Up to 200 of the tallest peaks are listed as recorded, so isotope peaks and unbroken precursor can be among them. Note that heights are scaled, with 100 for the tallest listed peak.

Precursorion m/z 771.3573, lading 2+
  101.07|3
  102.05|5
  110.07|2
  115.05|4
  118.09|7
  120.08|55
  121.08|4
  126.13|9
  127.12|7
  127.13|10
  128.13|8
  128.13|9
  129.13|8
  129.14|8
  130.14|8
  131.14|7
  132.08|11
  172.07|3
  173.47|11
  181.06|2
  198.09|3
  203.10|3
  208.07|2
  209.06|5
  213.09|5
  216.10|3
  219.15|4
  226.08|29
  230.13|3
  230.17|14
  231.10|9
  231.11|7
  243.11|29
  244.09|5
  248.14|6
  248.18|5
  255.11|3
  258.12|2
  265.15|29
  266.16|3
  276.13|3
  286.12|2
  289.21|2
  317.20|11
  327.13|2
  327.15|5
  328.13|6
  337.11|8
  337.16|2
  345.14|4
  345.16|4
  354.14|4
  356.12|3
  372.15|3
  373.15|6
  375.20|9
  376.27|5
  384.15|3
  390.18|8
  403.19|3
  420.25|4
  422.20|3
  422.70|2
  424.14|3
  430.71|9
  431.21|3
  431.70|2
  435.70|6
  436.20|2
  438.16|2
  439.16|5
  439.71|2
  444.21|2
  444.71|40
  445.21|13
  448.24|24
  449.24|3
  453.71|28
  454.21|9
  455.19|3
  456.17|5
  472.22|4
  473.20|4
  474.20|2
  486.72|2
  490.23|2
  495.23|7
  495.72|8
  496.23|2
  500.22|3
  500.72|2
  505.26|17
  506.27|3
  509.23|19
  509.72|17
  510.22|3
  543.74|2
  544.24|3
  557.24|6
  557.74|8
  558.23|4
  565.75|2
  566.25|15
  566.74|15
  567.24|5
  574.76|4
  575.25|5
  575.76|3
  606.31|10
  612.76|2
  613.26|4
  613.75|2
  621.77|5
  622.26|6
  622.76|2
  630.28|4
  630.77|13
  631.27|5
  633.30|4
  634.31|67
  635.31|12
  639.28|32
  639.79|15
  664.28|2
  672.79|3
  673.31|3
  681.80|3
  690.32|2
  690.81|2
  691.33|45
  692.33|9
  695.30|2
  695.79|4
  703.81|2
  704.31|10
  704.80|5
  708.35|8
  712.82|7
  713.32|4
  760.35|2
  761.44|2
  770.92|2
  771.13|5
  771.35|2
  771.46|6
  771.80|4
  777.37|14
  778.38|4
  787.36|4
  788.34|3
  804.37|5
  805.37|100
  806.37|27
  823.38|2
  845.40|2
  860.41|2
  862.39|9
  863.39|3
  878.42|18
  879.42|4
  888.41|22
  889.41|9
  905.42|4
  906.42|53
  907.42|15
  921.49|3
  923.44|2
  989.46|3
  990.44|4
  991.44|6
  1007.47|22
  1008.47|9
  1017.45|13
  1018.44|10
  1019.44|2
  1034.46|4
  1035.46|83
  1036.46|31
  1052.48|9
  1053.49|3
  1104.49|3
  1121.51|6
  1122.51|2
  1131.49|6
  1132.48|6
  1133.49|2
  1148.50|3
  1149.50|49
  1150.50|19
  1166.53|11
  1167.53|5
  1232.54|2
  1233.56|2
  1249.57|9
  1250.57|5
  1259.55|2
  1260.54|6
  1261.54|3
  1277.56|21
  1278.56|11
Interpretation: (tmt)-SMGEGNTENQFV
Estimated confidence: 99%
Alternative assignments: none close
Chemical formula: C61[13C]4H101N16[15N]O24S; Monoisotopic mass: 1540.7031 Da; Intensity explained: 64%; Bond coverage: 11 of 11; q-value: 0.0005; Protein: Isocitrate lyase (CTHT_0010800, G0S0P9)
Fragment assignments: y1 = 118.09 | y2 = 265.15 | b1 = 317.20 | b2 = 448.24 | b3 = 505.26 | b4 = 634.31 | b5 = 691.33 | b6 = 805.37 | b7 = 906.42 | b8 = 1035.46 | b9 = 1149.50 | b10 = 1277.56 | y3-H2O = 375.20 | y4-NH3 = 490.23 | b5-H2O = 673.31 | b6-H2O = 787.36 | b6-NH3 = 788.34 | b7-H2O = 888.41 | b8-H2O = 1017.45 | b8-NH3 = 1018.44 | b9-H2O = 1131.49 | b9-NH3 = 1132.48 | b10-H2O = 1259.55 | b10-NH3 = 1260.54 | a1 = 289.21 | a2 = 420.25 | a4 = 606.31 | a6 = 777.37 | a7 = 878.42 | a8 = 1007.47 | a9 = 1121.51 | a10 = 1249.57 | precursor(2+) = 771.35 | int. GN = 172.07 | int. NT-H2O = 198.09 | int. TE-CO = 203.10 | int. TE-H2O = 213.09 | int. NT = 216.10 | int. EN-H2O = 226.08 | int. TE = 231.10 | int. NQ = 243.11 | int. EN = 244.09 | int. QF-CO = 248.14 | int. QF = 276.13 | int. NTE-H2O = 327.13 | int. NTE = 345.14 | int. ENQ-H2O = 354.14 | int. ENQ = 372.15 | int. NQF = 390.18 | int. TENQ = 473.20 | immonium Q = 101.07 | immonium E = 102.05 | immonium F = 120.08 | tag ion = 230.17 | reporter = 126.13 | reporter = 127.12 | reporter = 127.13 | reporter = 128.13 | reporter = 128.13 | reporter = 129.13 | reporter = 129.14 | reporter = 130.14 | reporter = 131.14 | immonium F iso1 = 121.08 | y2 iso1 = 266.16 | b2 iso1 = 449.24 | int. TENQ iso1 = 474.20 | b3 iso1 = 506.27 | b4 iso1 = 635.31 | b5 iso1 = 692.33 | a6 iso1 = 778.38 | b6 iso1 = 806.37 | a7 iso1 = 879.42 | b7-H2O iso1 = 889.41 | b7 iso1 = 907.42 | a8 iso1 = 1008.47 | b8-NH3 iso1 = 1019.44 | b8 iso1 = 1036.46 | a9 iso1 = 1122.51 | b9-NH3 iso1 = 1133.49 | b9 iso1 = 1150.50 | a10 iso1 = 1250.57 | b10-NH3 iso1 = 1261.54 | b10 iso1 = 1278.56

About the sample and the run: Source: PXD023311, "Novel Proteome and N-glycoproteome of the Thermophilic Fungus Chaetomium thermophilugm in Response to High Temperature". Material from Thermochaetoides thermophila was analysed. Sample details: strain: CGMCC 3.17990; material: mycelium; medium: CCM medium; time: 3 days growth; temperature: 30, 50 and 55 °C mixed in one TMT set; fraction: 2. Digestion of the proteins employed trypsin. Instrument: Q Exactive Plus; fragmentation: HCD.